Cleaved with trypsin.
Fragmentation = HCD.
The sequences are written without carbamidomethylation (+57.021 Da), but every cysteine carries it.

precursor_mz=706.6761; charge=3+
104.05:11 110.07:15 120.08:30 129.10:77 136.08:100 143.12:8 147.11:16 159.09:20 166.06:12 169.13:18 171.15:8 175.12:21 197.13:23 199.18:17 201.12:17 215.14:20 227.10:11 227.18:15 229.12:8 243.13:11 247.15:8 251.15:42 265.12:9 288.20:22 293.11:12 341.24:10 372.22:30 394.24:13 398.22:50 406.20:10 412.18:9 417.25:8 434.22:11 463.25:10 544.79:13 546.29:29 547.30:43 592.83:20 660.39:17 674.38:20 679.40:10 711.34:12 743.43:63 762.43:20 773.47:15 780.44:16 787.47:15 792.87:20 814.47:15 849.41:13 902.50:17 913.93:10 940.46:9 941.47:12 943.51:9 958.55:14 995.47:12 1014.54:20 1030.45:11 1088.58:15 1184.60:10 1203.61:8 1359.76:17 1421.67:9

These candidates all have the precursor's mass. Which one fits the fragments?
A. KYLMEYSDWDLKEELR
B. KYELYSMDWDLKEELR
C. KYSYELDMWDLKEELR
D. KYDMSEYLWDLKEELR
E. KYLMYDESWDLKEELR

Candidate B.

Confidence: near certain, 99%
Assignments:
- 104.05: imm(M)
- 136.08: imm(Y)
- 159.09: imm(W)
- 175.12: y1
- 288.20: y2
- 394.24: y6++
- 406.20: internal YEL
- 417.25: y3
- 544.79: y8++
- 546.29: y4
- 674.38: y5
- 711.34: y11++
- 787.47: y6
- 792.87: y12++
- 849.41: y13++
- 902.50: y7
- 913.93: y14++
- 995.47: y15++
- 1030.45: b8
- 1088.58: y8
- 1203.61: y9
- 1421.67: y11